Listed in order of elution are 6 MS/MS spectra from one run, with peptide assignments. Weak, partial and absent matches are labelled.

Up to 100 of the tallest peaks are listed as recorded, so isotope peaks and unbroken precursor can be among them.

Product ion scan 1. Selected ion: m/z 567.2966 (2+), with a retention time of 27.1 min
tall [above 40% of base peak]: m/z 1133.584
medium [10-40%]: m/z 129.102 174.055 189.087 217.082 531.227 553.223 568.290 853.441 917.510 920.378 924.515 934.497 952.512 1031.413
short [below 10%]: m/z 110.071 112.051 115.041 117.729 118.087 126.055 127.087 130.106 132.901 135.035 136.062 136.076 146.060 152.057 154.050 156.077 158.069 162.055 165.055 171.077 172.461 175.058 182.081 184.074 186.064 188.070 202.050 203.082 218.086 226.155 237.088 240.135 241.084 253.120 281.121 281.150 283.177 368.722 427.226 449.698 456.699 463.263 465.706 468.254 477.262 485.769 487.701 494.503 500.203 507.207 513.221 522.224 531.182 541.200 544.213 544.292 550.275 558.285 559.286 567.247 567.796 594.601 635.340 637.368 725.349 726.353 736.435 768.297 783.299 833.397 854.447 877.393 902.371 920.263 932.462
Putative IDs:
* SEGPKPEKVY (prob. 0.98)
Molecular formula: C51H80N12O17
Error: +1.9 ppm
Identified fragments: imm. Y 136.076 | y1 182.081 | a2 189.087 | b2 217.082 | b2 M+1 218.086 | y2 281.150 | int(GPK) 283.177 | b8^2+ 427.226 | parent-H2O^2+ 558.285 | y5 635.340 | b7 725.349 | b7 M+1 726.353 | b8 853.441 | b8 M+1 854.447 | y8 917.510 | a9 924.515 | b9-H2O 934.497 | b9 952.512 | parent 1133.584

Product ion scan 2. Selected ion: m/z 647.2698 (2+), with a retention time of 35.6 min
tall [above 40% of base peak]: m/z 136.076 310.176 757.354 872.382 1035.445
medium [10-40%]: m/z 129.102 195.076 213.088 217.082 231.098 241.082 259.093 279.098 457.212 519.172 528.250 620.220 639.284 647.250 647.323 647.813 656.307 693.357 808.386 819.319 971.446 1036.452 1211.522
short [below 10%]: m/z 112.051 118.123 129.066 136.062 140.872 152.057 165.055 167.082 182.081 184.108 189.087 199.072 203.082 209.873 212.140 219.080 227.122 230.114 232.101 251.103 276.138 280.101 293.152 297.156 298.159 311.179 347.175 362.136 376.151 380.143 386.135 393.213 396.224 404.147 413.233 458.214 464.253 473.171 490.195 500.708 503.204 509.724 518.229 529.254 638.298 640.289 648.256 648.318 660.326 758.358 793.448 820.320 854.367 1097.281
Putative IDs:
* EEYDTQAM[+15.9949]KY (prob. 0.99)
Molecular formula: C55H80N12O22S
Error: +1.5 ppm
Identified fragments: imm. Y 136.076 | y1 182.081 | int(DT-CO) 189.087 | int(DT-H2O) 199.072 | int(DT) 217.082 | int(AM[+15.9949]) 219.080 | int(TQ) 230.114 | a2 231.098 | a2 M+1 232.101 | b2-H2O 241.082 | int(YD-CO) 251.103 | b2 259.093 | int(M[+15.9949]K) 276.138 | int(YD) 279.098 | int(YD) M+1 280.101 | y2-NH3 293.152 | y2 310.176 | y2 M+1 311.179 | int(AM[+15.9949]K) 347.175 | int(YDT-H2O) 362.136 | int(YDT) 380.143 | y3-CH4SO 393.213 | b3-H2O 404.147 | y3 457.212 | y3 M+1 458.214 | y4-CH4SO 464.253 | y8^2+ 518.229 | b4-H2O 519.172 | y4 528.250 | y4 M+1 529.254 | b5-H2O 620.220 | y5-NH3 639.284 | y5-NH3 M+1 640.289 | y5 656.307 | y6-CH4SO 693.357 | y6 757.354 | y6 M+1 758.358 | y7-CH4SO 808.386 | b7-H2O 819.319 | b7-H2O M+1 820.320 | y7-H2O 854.367 | y7 872.382 | y8-CH4SO 971.446 | y8 1035.445 | y8 M+1 1036.452

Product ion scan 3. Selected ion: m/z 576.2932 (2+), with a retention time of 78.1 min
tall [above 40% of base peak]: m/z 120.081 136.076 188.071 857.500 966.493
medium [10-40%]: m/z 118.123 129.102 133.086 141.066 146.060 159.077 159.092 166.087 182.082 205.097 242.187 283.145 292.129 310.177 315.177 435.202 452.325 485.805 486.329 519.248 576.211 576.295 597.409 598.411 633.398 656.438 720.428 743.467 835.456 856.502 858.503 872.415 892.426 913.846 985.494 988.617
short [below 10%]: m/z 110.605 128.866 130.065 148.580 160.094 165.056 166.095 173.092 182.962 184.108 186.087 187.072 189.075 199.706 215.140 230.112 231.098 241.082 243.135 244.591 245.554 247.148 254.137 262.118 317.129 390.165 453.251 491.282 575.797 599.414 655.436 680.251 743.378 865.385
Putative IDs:
* NAMDSPLLKY (prob. 0.99)
Molecular formula: C51H82N12O16S
Error: +2.3 ppm
Identified fragments: imm. Y 136.076 | y1 182.082 | b2 186.087 | y2 310.177 | b3 317.129 | int(PLLK) 452.325 | parent^2+ 576.295 | y5 633.398 | y6 720.428 | y7 835.456 | y8 966.493

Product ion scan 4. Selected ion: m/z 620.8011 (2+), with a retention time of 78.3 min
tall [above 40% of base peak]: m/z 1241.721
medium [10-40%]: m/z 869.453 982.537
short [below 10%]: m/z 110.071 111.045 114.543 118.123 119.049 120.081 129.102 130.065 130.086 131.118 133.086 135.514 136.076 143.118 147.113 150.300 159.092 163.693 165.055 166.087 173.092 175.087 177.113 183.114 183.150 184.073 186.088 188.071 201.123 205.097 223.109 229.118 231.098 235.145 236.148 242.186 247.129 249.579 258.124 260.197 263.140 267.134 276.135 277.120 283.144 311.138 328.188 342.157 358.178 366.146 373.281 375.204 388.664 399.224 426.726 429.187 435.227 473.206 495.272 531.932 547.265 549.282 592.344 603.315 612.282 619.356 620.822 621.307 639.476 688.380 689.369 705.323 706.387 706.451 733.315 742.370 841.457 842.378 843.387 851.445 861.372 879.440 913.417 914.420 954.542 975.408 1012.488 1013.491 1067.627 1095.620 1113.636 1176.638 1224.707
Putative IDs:
* VEVAGQDISHW (prob. 0.90)
Molecular formula: C55H81N15O18
Error: -0.6 ppm
Identified fragments: imm. H 110.071 | imm. W 159.092 | a2 201.123 | y1 205.097 | b2 229.118 | b3 328.188 | y2 342.157 | b4 399.224 | y3 429.187 | y7 842.378 | y7 M+1 843.387 | y8 913.417 | y8 M+1 914.420 | y9 1012.488 | y9 M+1 1013.491

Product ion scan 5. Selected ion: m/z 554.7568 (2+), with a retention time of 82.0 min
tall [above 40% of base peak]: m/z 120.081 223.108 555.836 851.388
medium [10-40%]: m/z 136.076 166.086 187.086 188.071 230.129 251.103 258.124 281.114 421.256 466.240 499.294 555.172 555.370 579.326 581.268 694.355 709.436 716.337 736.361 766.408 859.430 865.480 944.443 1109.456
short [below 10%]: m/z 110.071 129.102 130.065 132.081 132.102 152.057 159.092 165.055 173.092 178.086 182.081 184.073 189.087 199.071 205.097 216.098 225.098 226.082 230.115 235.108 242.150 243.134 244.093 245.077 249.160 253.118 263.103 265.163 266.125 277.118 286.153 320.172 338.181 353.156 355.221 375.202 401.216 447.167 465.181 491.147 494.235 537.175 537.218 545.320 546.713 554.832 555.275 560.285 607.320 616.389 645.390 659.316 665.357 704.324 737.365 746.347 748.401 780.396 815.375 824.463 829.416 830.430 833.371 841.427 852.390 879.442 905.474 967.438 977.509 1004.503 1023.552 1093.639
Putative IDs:
* AWDEADVRF (prob. 0.99)
Molecular formula: C50H69N13O16
Error: +0.5 ppm
Identified fragments: imm. F 120.081 | imm. W 159.092 | y1 166.086 | a2 230.129 | b2 258.124 | y3 421.256 | y5 607.320 | y6 736.361 | y6 M+1 737.365 | y7-H2O 833.371 | y7 851.388 | y7 M+1 852.390
Further peaks fit a co-eluting peptide: SYLSHQLDF (2+, m/z 555.27): b2 251.103 | y2 281.114 | y5 659.316 | b6 716.337 | y6 746.347 | b7 829.416 | y7 859.430 | b8 944.443

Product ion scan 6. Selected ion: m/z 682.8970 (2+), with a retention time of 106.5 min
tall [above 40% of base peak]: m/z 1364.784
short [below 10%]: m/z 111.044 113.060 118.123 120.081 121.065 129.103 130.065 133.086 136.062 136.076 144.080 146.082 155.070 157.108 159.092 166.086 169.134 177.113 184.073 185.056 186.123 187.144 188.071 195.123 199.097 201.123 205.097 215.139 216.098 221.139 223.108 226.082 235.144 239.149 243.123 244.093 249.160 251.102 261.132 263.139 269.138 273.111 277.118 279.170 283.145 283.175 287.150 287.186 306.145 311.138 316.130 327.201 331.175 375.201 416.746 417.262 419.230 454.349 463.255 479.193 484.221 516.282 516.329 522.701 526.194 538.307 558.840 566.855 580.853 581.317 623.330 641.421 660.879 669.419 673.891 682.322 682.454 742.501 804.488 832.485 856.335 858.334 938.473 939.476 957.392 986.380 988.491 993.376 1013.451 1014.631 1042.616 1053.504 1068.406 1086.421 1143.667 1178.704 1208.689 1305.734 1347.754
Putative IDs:
* RFIRIYPLTW (prob. 0.60)
* anything else (prob. 0.40)
Identified fragments: imm. F 120.081 | imm. Y 136.076 | imm. W 159.092 | y1 205.097 | b2-NH3 287.150 | y2 306.145 | b6-NH3^2+ 416.746 | b3 417.262 | y3 419.230 | y4 516.282 | b9^2+ 580.853 | b5-NH3 669.419 | parent-H2O^2+ 673.891 | b6-NH3 832.485 | b8-NH3 1042.616 | b9-NH3 1143.667 | y9 1208.689 | parent 1364.784

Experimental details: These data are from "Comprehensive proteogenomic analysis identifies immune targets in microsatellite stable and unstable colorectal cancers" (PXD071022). Sample: Homo sapiens. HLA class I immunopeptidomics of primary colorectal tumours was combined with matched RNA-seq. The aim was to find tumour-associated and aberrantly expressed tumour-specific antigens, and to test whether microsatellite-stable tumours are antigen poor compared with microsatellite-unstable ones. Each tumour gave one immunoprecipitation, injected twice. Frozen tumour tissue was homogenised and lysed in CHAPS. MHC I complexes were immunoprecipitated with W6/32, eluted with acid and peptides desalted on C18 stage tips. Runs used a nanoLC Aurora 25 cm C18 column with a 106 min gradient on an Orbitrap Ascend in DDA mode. Experimental condition: material: primary tumor tissue (sigmoid colon); clinical group: colon adenocarcinoma; extract: HLA class I peptides (W6/32 immunoprecipitation). Data were acquired on peptides that had not been treated with a protease. Run on Orbitrap Ascend.